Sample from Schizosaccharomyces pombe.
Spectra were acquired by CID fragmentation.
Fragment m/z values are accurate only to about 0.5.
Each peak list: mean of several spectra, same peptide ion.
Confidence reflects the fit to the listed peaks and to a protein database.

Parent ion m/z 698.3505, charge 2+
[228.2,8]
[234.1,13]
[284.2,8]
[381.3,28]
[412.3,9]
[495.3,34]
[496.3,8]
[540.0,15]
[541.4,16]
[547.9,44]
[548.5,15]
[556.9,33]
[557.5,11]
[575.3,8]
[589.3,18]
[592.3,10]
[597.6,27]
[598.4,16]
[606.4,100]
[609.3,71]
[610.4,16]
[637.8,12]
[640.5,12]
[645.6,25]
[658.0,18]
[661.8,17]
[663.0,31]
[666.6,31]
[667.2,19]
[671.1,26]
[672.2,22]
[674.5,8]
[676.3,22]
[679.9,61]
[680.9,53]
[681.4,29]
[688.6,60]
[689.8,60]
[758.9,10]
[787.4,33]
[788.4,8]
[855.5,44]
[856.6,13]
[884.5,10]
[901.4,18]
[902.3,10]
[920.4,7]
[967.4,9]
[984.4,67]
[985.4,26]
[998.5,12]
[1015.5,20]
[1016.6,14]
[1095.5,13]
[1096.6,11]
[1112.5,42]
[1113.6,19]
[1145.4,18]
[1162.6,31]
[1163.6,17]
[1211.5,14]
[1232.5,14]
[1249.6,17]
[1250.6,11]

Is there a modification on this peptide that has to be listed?
Yes, it carries oxidation on M6.

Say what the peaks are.
y10++ at 606.4, y5+ at 609.3, y8+ at 984.4, y7+ at 855.5, y9+ at 1112.5, y4+ at 495.3, y9++ at 556.9, b7+ at 787.4, y11++ at 663.0, b10+ at 1162.6, y3+ at 381.3, y8+ M+1 at 985.4, b9+ at 1015.5, y9+ M+1 at 1113.6, b8+ at 901.4, b10+ M+1 at 1163.6, b11+ at 1249.6, b5+ at 541.4, y5+ M+1 at 610.4, y10+ at 1211.5, b11-NH3+ at 1232.5, b9+ M+1 at 1016.6, y9-NH3+ at 1095.5, y7+ M+1 at 856.6, y2+ at 234.1, b9-NH3+ at 998.5, y9-NH3+ M+1 at 1096.6, b11+ M+1 at 1250.6, b8+ M+1 at 902.3, y5-NH3+ at 592.3, b8-NH3+ at 884.5, y8-NH3+ at 967.4, b4+ at 412.3, b7+ M+1 at 788.4, y4+ M+1 at 496.3, b3+ at 284.2

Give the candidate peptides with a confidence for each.
1. ALVQEM(ox)VNNFSK | 99%